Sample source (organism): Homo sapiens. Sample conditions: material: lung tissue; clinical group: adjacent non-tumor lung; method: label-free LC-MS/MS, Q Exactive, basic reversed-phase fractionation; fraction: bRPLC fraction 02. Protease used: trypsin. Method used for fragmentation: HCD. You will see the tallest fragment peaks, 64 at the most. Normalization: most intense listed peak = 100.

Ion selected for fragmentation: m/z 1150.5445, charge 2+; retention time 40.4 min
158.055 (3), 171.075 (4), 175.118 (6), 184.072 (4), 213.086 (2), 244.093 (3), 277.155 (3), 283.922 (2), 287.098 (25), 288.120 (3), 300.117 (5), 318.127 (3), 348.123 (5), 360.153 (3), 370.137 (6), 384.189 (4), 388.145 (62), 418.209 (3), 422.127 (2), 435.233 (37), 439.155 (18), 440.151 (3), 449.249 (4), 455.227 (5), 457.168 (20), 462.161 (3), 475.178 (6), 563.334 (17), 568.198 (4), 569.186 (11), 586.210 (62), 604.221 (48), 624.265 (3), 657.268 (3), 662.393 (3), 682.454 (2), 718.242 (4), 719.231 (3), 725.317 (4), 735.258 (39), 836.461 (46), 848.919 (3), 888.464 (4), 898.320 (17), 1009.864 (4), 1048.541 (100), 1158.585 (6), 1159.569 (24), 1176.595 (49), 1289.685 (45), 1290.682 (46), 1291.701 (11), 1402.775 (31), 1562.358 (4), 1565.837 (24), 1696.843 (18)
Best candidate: (+43.01)-GGETSEMYLIQPDSSVKPYR, 0.99
Modifications: carbamylation on the N-terminus | Chemical formula: C99H154N26O35S | Monoisotopic mass: 2299.0791 Da | Precursor mass error: -2.0 ppm | Intensity explained: 85% | Protein: Fibrinogen beta chain (FGB, P02675) | Protein positions: 248-267 | Neutral mass: 2299.074 Da | Order taken from the database: G1-G2, P12-D13, P18-Y19
What each peak is: 158.06 b2 | 175.12 y1 | 213.09 internal-PD | 277.16 internal-YL | 287.10 b3 | 288.12 internal-GET | 300.12 internal-PDS | 318.13 internal-ETS | 348.12 internal-SEM | 360.15 a4 | 370.14 b4-H2O | 388.15 b4 | 418.21 y3-NH3 | 435.23 y3 | 457.17 b5-H2O | 475.18 b5 | 563.33 y4 | 586.21 b6-H2O | 604.22 b6 | 662.39 y5 | 735.26 b7 | 836.46 y7 | 898.32 b8 | 1048.54 y9 | 1158.59 y10-H2O | 1159.57 y10-NH3 | 1176.60 y10 | 1289.69 y11 | 1290.68 y11+i | 1402.78 y12 | 1565.84 y13